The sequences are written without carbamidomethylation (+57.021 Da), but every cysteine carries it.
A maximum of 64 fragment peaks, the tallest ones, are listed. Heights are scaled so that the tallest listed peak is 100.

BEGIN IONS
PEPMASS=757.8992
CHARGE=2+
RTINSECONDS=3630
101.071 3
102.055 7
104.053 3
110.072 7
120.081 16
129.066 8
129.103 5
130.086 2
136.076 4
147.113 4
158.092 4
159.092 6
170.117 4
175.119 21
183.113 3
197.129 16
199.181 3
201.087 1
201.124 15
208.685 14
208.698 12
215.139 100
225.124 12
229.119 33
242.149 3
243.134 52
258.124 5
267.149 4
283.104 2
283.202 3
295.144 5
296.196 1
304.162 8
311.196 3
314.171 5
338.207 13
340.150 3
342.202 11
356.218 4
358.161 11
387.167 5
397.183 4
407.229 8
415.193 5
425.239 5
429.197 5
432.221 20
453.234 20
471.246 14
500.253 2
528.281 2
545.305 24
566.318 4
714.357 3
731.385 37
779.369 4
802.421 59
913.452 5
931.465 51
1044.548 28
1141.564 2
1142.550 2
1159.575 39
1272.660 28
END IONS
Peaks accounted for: y1 +R = 175.119, y2 +E = 304.162, y3 +Q = 432.221, y4 +I = 545.305, y5 +W = 731.385, y6 +A = 802.421, y7 +E = 931.465, y8 +L = 1044.548, y9 +D = 1159.575, y10 +L = 1272.660, b2 +EI = 243.134, b3 +L = 356.218, b4 +D = 471.246, y1-NH3 = 158.092, y3-NH3 = 415.193, y4-NH3 = 528.281, y5-NH3 = 714.357, y7-H2O = 913.452, y9-H2O = 1141.564, y9-NH3 = 1142.550, b2-H2O = 225.124, b3-H2O = 338.207, b4-H2O = 453.234, b5-H2O = 566.318, a1 = 102.055, a2 = 215.139, internal EA = 201.087, internal LD-CO = 201.124, internal LD = 229.119, internal IQ = 242.149, internal AW = 258.124, internal LEA = 314.171, internal DLE-H2O = 340.150, internal ILD = 342.202, internal DLE = 358.161, internal EAW = 387.167, internal DLEA = 429.197, internal LEAW = 500.253, immonium Q = 101.071, immonium W = 159.092
Peptide call: EILDLEAWIQER
Confidence in the match: high
Next best: none
PTMs: none
Chemical formula: C68H107N17O22
Mass error: +4.1 ppm
Intensity explained: 83%
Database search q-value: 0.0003
Precursor neutral mass: 1513.784 Da
Order not shown by the fragments: E1-I2

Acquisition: The material is from Macrostomum lignano. Experimental condition: strain: DV1; material: tail tissue; extract: deglycosylated. The peptides result from digestion with trypsin. MS instrument: Q Exactive | fragmentation: HCD.